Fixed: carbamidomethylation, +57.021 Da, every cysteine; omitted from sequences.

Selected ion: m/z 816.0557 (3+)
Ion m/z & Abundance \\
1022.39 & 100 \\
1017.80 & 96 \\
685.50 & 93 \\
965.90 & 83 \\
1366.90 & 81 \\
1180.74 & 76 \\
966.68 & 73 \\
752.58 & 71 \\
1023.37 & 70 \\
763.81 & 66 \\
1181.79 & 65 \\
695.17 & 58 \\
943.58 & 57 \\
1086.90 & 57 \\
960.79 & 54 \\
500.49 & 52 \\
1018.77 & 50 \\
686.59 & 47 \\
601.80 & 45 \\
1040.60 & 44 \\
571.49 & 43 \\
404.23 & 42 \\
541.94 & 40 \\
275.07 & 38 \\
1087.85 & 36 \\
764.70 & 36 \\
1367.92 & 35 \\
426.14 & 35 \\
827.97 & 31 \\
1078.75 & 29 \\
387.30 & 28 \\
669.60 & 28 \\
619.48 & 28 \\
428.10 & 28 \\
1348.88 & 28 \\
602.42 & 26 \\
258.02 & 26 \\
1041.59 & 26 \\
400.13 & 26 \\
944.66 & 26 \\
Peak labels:
* 387.30 = y3 +IVR
* 500.49 = y4 +L
* 571.49 = y5 +A
* 685.50 = y6 +N
* 960.79 = y8 +FQ
* 1017.80 = y9 +G
* 1180.74 = y10 +Y
* 1366.90 = y12 +GE
* 752.58 = y13++ +H
* 965.90 = y16++ +FE(+21.98)K
* 1022.39 = y17++ +L
* 1086.90 = y18++ +E
* 275.07 = b2 +NC
* 404.23 = b3 +E
* 943.58 = b7
* 1348.88 = y12-H2O
* 258.02 = b2-NH3
* 686.59 = y6 isotope
* 944.66 = b7 isotope
* 1018.77 = y9 isotope
* 1181.79 = y10 isotope
* 1367.92 = y12 isotope
Ranked matches:
1. NCELFEKHGEYGFQNALIVR + a sodium ion in place of a proton (+21.982 Da) (site open), 90%
Precursor neutral mass: 2445.145 Da

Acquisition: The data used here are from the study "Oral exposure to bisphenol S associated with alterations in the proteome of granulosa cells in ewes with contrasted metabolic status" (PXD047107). Species: Ovis aries. Conditions of this sample: strain: Ile-de-France; material: granulosa cells from preovulatory follicles; fraction: gel band 1. Protein digestion was performed with trypsin. The peptides were measured on LTQ Orbitrap Velos. Fragment masses are of low resolution, good to about 0.5 m/z.